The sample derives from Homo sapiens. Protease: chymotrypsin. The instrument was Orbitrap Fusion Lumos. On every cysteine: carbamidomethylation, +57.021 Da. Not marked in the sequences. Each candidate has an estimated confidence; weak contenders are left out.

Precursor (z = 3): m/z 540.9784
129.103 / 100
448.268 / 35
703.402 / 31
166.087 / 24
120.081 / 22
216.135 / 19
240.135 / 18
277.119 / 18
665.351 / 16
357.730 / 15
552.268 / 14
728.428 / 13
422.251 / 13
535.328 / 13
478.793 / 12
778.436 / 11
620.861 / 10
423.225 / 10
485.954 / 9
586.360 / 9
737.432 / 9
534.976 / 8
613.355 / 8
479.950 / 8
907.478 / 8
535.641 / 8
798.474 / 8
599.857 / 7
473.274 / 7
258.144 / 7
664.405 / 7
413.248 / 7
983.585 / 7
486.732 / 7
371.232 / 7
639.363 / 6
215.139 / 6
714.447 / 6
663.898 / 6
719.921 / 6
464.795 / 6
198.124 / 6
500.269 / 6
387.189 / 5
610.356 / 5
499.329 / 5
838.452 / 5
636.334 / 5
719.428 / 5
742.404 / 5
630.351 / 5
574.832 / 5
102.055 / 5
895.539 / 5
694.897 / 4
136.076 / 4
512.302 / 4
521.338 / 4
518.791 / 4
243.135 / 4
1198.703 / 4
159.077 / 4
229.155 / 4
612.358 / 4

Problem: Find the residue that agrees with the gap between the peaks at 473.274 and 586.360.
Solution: That is a gap of 113.086, so it matches leucine or isoleucine (L/I) (residue mass 113.084).

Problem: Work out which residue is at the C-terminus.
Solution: Phenylalanine [F].

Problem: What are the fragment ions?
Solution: 166.087 y1, 423.225 y3, 552.268 y4, 665.351 y5, 778.436 y6, 907.478 y7, 574.832 y9++, 703.402 y11++, 216.135 b2, 473.274 b4, 586.360 b5, 714.447 b6, 357.730 b6++, 422.251 b7++, 478.793 b8++, 1198.703 b10, 599.857 b10++, 663.898 b11++, 728.428 b12++, 277.119 y2-H2O, 630.351 y10-H2O++, 694.897 y11-NH3++, 198.124 b2-H2O, 413.248 b7-H2O++, 719.428 b12-H2O++, 719.921 b12-NH3++, 534.976 parent-H2O+++, 215.139 internal EL-CO, 240.135 internal KE-H2O, 243.135 internal EL, 258.144 internal KE, 371.232 internal KEL, 387.189 internal EKE, 500.269 internal ELKE, 102.055 E immonium, 120.081 F immonium, 664.405 b11++ 13C

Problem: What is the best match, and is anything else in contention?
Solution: SKKELKELLEKEF (very strong, 99%)